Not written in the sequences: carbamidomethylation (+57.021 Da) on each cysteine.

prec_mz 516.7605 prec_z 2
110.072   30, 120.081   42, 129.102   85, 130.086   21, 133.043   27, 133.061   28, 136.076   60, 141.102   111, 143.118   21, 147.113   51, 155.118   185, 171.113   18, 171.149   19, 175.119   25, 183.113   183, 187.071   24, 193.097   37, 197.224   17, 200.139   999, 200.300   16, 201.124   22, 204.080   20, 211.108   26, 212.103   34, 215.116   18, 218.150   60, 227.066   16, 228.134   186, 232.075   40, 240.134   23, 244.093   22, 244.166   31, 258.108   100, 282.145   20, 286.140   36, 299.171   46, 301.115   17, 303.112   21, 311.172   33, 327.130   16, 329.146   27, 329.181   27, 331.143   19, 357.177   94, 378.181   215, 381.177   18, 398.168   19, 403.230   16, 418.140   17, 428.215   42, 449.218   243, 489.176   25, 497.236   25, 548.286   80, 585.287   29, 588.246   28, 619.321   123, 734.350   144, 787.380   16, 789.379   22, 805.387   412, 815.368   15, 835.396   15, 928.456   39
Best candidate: NIADAVACAK
Confidence: 99%
Also possible: none
Mods: only the fixed ones; Chemical formula: C42H73N13O15S; Monoisotopic mass: 1031.5070 Da; Precursor error: -0.5 ppm; Bond coverage: 8 of 9; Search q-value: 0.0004; Source protein: Lysozyme C (LYZ, P61626); Location: 106-115; Measured neutral mass: 1031.506 Da; Cleavage: one end was not made by the enzyme
Assignments:
ion	m/z
y1-H2O	129.102
y1-NH3	130.086
imm(C(cam))	133.043
AV-CO internal	143.118
y1	147.113
AV internal	171.113
AD internal	187.071
a2	200.139
y2-NH3	201.124
AC-CO internal	204.080
b2-NH3	211.108
y2	218.150
b2	228.134
AC internal	232.075
ADA internal	258.108
b3-NH3	282.145
DAV internal	286.140
b3	299.171
ACA internal	303.112
VAC internal	331.143
ADAV internal	357.177
y3	378.181
y4	449.218
y5	548.286
y6	619.321
y7	734.350
y8-H2O	787.380
y8	805.387
b8	815.368

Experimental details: The biological material was derived from Homo sapiens. Experimental condition: material: sputum. The sample was digested using trypsin. MS/MS acquired on Q Exactive HF.